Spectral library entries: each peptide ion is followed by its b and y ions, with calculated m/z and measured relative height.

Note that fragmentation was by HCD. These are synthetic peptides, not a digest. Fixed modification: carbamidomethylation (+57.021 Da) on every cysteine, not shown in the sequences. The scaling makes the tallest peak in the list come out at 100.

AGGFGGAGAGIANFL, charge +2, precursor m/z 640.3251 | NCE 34
BEGIN PEAKS
Mz 129.07 | i 10 | ann b2
Mz 132.10 | i 33 | ann y1
Mz 186.09 | i 61 | ann b3
Mz 279.17 | i 100 | ann y2
Mz 333.16 | i 26 | ann b4
Mz 390.18 | i 12 | ann b5
Mz 393.21 | i 4 | ann y3
Mz 447.20 | i 16 | ann b6
Mz 464.25 | i 5 | ann y4
Mz 518.24 | i 18 | ann b7
Mz 575.26 | i 13 | ann b8
Mz 646.29 | i 21 | ann b9
Mz 703.32 | i 47 | ann b10
Mz 816.40 | i 52 | ann b11
Mz 887.44 | i 24 | ann b12
Mz 1001.48 | i 19 | ann b13
Mz 1148.55 | i 4 | ann b14
END PEAKS

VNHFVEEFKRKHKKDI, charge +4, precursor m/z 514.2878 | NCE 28
BEGIN PEAKS
Mz 132.10 | i 8 | ann y1
Mz 214.12 | i 26 | ann b2
Mz 247.13 | i 3 | ann y2
Mz 320.69 | i 3 | ann y5(2+)
Mz 351.18 | i 12 | ann b3
Mz 375.22 | i 4 | ann y3
Mz 400.58 | i 25 | ann y9(3+)
Mz 486.61 | i 5 | ann y11(3+)
Mz 498.25 | i 8 | ann b4
Mz 519.64 | i 5 | ann y12(3+)
Mz 526.84 | i 7 | ann y8(2+)
Mz 568.66 | i 28 | ann y13(3+)
Mz 597.31 | i 9 | ann b5
Mz 600.37 | i 14 | ann y9(2+)
Mz 603.34 | i 8 | ann b14(3+)
Mz 614.34 | i 100 | ann y14(3+)
Mz 640.38 | i 1 | ann y5
Mz 641.68 | i 17 | ann b15(3+)
Mz 652.36 | i 57 | ann y15(3+)
Mz 707.88 | i 2 | ann b11(2+)
Mz 726.36 | i 5 | ann b6
Mz 729.41 | i 15 | ann y11(2+)
Mz 778.95 | i 6 | ann y12(2+)
Mz 852.48 | i 9 | ann y13(2+)
Mz 855.40 | i 4 | ann b7
END PEAKS

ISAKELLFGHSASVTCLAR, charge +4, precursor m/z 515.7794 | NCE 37
BEGIN PEAKS
Mz 175.12 | i 49 | ann y1
Mz 201.12 | i 18 | ann b2
Mz 246.16 | i 34 | ann y2
Mz 260.14 | i 9 | ann y4(2+)
Mz 359.24 | i 65 | ann y3
Mz 400.26 | i 5 | ann b4
Mz 511.27 | i 10 | ann y14(3+)
Mz 519.27 | i 100 | ann y4
Mz 529.30 | i 14 | ann b5
Mz 548.81 | i 12 | ann b10(2+)
Mz 592.33 | i 9 | ann b11(2+)
Mz 620.32 | i 51 | ann y5
Mz 627.85 | i 11 | ann b12(2+)
Mz 642.38 | i 13 | ann b6
Mz 671.36 | i 19 | ann b13(2+)
Mz 719.39 | i 5 | ann y6
Mz 755.47 | i 5 | ann b7
Mz 806.42 | i 7 | ann y7
Mz 877.46 | i 7 | ann y8
Mz 902.53 | i 5 | ann b8
Mz 959.56 | i 8 | ann b9
Mz 964.49 | i 15 | ann y9
END PEAKS

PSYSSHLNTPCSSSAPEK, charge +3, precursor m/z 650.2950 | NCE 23
BEGIN PEAKS
Mz 147.11 | i 7 | ann y1
Mz 185.09 | i 25 | ann b2
Mz 187.11 | i 1 | ann y3(2+)
Mz 330.14 | i 15 | ann b6(2+)
Mz 348.16 | i 5 | ann b3
Mz 373.21 | i 21 | ann y3
Mz 386.68 | i 24 | ann b7(2+)
Mz 435.19 | i 3 | ann b4
Mz 443.71 | i 40 | ann b8(2+)
Mz 481.72 | i 100 | ann y9(2+)
Mz 494.23 | i 93 | ann b9(2+)
Mz 531.28 | i 7 | ann y5
Mz 532.24 | i 17 | ann y10(2+)
Mz 542.76 | i 2 | ann b10(2+)
Mz 589.26 | i 5 | ann y11(2+)
Mz 618.31 | i 9 | ann y6
Mz 622.77 | i 17 | ann b11(2+)
Mz 645.80 | i 11 | ann y12(2+)
Mz 659.28 | i 15 | ann b6
Mz 666.29 | i 4 | ann b12(2+)
Mz 705.34 | i 22 | ann y7
Mz 709.80 | i 2 | ann b13(2+)
Mz 714.33 | i 5 | ann y13(2+)
Mz 757.85 | i 2 | ann y14(2+)
Mz 772.36 | i 9 | ann b7
Mz 788.84 | i 9 | ann b15(2+)
Mz 801.36 | i 19 | ann y15(2+)
Mz 865.37 | i 13 | ann y8
Mz 882.90 | i 65 | ann y16(2+)
Mz 886.41 | i 10 | ann b8
Mz 901.89 | i 7 | ann b17(2+)
Mz 926.41 | i 67 | ann y17(2+)
Mz 962.42 | i 82 | ann y9
Mz 987.45 | i 35 | ann b9
Mz 1063.47 | i 12 | ann y10
Mz 1177.52 | i 12 | ann y11
Mz 1290.60 | i 2 | ann y12
END PEAKS